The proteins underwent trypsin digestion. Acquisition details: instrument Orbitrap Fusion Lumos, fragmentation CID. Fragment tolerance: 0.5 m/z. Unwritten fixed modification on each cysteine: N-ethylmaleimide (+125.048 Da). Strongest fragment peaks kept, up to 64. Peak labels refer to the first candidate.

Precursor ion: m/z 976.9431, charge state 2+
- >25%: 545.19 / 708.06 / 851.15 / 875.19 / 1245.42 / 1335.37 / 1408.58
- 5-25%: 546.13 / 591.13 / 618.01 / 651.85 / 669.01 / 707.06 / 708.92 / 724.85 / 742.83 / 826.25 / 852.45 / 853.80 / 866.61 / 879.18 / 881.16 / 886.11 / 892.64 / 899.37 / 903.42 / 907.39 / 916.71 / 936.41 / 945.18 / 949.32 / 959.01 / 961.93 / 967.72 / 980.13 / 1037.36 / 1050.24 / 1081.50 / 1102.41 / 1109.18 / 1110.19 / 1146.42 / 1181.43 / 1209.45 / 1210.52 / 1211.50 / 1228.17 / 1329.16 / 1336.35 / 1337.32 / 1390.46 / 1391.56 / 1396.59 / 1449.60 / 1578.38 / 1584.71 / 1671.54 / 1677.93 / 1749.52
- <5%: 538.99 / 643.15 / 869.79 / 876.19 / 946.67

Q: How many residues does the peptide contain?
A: It contains 17 residues.

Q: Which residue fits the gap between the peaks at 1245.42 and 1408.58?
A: That is a gap of 163.16, so it matches tyrosine (Y) (residue mass 163.06).

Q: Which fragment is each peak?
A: 545.19 is y5+, 708.06 is y6+, 936.41 is y8+, 1050.24 is y9+, 1181.43 is y10+, 591.13 is y10++, 1335.37 is y12+, 1449.60 is y13+, 1578.38 is y14+, 853.80 is y15++, 618.01 is b5+, 903.42 is b8+, 1146.42 is b10+, 1245.42 is b11+, 1408.58 is b12+, 886.11 is b8-NH3+, 1228.17 is b11-NH3+, 1390.46 is b12-H2O+, 1391.56 is b12-NH3+, 967.72 is p-H2O++, 546.13 is y5+ iso1, 708.92 is y6+ iso1, 1336.35 is y12+ iso1

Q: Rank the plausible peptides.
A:
1) VFQENPGMNEVYPGDTR (99%)

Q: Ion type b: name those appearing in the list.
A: b5, b8, b10, b11 and b12.